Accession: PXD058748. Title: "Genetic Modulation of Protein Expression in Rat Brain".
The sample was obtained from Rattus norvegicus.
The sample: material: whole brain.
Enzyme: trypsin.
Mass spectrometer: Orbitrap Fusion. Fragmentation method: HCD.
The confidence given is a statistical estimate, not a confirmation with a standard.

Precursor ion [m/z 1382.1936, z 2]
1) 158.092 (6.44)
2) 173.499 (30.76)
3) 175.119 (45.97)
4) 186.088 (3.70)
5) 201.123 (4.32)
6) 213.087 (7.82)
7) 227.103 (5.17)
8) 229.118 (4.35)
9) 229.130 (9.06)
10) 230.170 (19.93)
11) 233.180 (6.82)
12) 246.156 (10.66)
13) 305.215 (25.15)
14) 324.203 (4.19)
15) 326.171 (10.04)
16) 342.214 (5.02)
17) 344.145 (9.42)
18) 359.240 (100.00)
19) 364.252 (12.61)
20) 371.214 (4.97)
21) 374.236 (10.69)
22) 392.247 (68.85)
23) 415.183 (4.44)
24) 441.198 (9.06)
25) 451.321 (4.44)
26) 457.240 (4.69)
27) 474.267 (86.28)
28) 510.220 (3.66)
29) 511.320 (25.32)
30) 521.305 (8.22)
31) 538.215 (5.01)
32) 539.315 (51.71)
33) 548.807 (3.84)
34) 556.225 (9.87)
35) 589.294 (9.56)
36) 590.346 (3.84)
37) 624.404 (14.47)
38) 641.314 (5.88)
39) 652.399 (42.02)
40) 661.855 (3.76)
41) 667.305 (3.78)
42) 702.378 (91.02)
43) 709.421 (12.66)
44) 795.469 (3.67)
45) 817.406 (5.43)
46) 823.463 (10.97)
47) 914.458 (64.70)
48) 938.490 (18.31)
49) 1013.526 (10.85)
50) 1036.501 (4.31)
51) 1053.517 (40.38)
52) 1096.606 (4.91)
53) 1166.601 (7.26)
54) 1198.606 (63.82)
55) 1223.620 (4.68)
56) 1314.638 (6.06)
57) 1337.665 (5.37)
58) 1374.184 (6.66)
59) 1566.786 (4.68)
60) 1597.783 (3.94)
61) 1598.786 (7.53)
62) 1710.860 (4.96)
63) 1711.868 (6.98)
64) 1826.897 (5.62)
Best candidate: (+304.21)-SFLGNDDIGNLDGQVPDLDDLAR
Confidence: firm
Mods: a TMTpro tag on the N-terminus | Elemental formula: C112[13C]7H188N30[15N]2O43 | Mass error: +1.6 ppm | Explained intensity: 86% | Backbone bonds with an ion: 20 of 22 | Observed mass: 2762.373 Da
Identified fragments: y1 = 175.119; y2 = 246.156; y3 = 359.240; y4 = 474.267; y5 = 589.294; y6 = 702.378; y7 = 817.406; y8 = 914.458; y9 = 1013.526; y11 = 1198.606; y15 = 1597.783; y16 = 1710.860; b1 = 392.247; b2 = 539.315; b3 = 652.399; b4 = 709.421; b5 = 823.463; b6 = 938.490; b7 = 1053.517; b8 = 1166.601; b9 = 1223.620; b10 = 1337.665; y1-NH3 = 158.092; y2-NH3 = 229.130; y3-NH3 = 342.214; y4-NH3 = 457.240; b2-H2O = 521.305; a1 = 364.252; a2 = 511.320; a3 = 624.404; a5 = 795.469; int GQ = 186.088; int DI-CO = 201.123; int PD = 213.087; int DI = 229.118; int PDL = 326.171; int DDI = 344.145; int DDLA = 415.183; int PDLD = 441.198; int PDLDD = 556.225; tag ion = 305.215; y15 13C = 1598.786; y16 13C = 1711.868